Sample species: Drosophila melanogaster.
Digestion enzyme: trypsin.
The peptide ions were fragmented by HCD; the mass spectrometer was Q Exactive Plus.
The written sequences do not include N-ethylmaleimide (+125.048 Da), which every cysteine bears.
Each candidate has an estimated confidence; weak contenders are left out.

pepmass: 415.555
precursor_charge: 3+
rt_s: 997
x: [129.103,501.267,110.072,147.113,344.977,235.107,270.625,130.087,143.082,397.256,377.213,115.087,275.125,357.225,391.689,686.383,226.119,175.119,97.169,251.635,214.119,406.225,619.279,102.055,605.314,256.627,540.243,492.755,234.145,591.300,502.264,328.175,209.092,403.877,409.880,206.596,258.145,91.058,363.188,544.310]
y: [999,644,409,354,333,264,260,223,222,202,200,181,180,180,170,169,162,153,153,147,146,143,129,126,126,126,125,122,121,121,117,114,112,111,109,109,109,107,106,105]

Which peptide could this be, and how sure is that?
DKGPNKEELSK
Chance of being right: 99%

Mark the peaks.
imm E (102.055), y_1-18 (129.103), y_1-17 (130.087), y_1 (147.113), b_2-18 (226.119), y_2 (234.145), b_5^2 (256.627), y_10^3 (377.213), parent-17^3 (409.880), y_9-17^2 (492.755), y_9^2 (501.267), y_5 (605.314)